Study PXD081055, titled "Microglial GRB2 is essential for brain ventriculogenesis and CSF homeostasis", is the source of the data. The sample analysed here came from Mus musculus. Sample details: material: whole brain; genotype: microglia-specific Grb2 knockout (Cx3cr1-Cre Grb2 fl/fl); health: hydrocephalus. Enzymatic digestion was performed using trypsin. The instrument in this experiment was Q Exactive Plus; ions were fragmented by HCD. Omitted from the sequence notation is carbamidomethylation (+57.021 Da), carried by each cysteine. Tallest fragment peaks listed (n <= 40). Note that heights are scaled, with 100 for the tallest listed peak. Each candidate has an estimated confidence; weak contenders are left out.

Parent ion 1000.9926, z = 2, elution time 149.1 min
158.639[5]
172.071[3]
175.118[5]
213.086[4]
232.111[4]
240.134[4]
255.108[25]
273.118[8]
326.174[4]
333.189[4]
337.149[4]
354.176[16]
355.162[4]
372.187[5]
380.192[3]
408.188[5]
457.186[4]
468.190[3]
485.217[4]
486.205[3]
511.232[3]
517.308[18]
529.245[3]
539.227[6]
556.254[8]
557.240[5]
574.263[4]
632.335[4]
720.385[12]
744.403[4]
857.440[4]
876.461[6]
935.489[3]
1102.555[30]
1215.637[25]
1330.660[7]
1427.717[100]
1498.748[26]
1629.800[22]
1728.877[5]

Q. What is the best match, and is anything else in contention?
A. NGTVMAPDLPEMLDLAGTR (confidence 0.99)

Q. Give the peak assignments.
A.
b2+ 172.071
y1+ 175.118
int. PD 213.086
b3-H2O+ 255.108
b3+ 273.118
y3+ 333.189
b4-H2O+ 354.176
b4-NH3+ 355.162
b4+ 372.187
b5-H2O+ 485.217
b5-NH3+ 486.205
y5+ 517.308
b6-H2O+ 556.254
b6-NH3+ 557.240
b6+ 574.263
y6+ 632.335
y8+ 876.461
y10+ 1102.555
y11+ 1215.637
y12+ 1330.660
y13+ 1427.717
y14+ 1498.748
y15+ 1629.800
y16+ 1728.877